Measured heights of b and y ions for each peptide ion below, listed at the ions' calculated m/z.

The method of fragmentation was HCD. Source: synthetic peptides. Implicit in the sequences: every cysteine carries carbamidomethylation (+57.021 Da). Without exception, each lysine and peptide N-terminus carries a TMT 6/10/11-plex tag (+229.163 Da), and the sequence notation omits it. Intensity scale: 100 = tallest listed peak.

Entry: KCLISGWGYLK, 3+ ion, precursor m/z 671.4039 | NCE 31
294.218	6	b1^2
374.233	14	b2^2
376.276	47	y1
430.775	64	b3^2
448.266	4	y5^2
487.317	100	b4^2
489.360	42	y2
520.292	1	y7^2
530.833	60	b5^2
559.344	66	b6^2
587.428	4	b1
652.383	74	b7^2
680.894	57	b8^2
709.445	91	y4
747.459	2	b2
762.426	42	b9^2
818.968	23	b10^2
860.543	6	b3
895.524	19	y5
952.545	33	y6
973.627	10	b4
1039.577	60	y7
1060.659	6	b5
1117.680	10	b6
1152.661	15	y8
1265.745	3	y9
1303.760	2	b7
1360.781	3	b8
1425.776	3	y10
1523.844	2	b9
1636.929	1	b10

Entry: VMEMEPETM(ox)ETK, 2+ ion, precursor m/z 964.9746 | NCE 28
329.239	57	b1
376.276	29	y1
460.279	29	b2
477.323	29	y2
589.322	43	b3
720.362	29	b4
849.405	100	b5
1080.544	43	y7

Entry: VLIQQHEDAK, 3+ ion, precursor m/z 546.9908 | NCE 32
329.239	14	b1
376.276	50	y1
414.724	64	y5^2
442.323	29	b2
447.313	57	y2
474.795	43	b6^2
539.316	43	b7^2
555.407	43	b3
562.340	79	y3
596.830	29	b8^2
632.348	7	b9^2
683.465	57	b4
691.382	100	y4
811.524	71	b5
828.441	29	y5